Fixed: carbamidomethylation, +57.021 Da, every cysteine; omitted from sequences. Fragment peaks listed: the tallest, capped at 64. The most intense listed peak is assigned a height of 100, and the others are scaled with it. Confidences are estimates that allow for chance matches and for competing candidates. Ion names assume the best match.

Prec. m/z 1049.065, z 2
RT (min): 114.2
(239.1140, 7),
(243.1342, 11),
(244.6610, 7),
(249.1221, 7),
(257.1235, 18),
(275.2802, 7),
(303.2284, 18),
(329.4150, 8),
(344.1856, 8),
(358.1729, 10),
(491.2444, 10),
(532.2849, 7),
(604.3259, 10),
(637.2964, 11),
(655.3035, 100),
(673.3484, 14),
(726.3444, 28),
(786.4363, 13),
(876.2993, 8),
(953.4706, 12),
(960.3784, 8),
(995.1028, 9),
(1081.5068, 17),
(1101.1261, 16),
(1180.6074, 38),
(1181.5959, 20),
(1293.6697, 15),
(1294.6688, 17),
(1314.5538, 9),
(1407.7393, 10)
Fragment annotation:
257.1235,y(2) +HT
358.1729,y(3) +T
655.3035,y(6) +PAE
726.3444,y(7) +A
953.4706,y(9) +NL
1081.5068,y(10) +Q
1180.6074,y(11) +V
1293.6697,y(12) +L
243.1342,b(2) +LE
344.1856,b(3) +T
491.2444,b(4) +F
604.3259,b(5) +L
239.1140,y(2)-18
637.2964,y(6)-18
673.3484,b(6)-18
786.4363,b(7)-18
249.1221,int TF
1294.6688,y(12) iso1
Suggested sequence: LETFLSLLVQNLAPAETHT
How sure: very high, 99%
Mods: none | Intensity explained: 73% | Cleavages seen: 12 of 18 | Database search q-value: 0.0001 | Protein's organism: Homo sapiens | Precursor neutral mass: 2096.115 Da | Order not fixed by the main ion series: L1-E2, S6-L7, N11-L12, P14-E16, H18-T19

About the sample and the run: The sample is from Homo sapiens. Conditions of this sample: material: medulla oblongata; clinical group: normal. Digestion protease: trypsin. These are HCD spectra acquired on Q Exactive HF.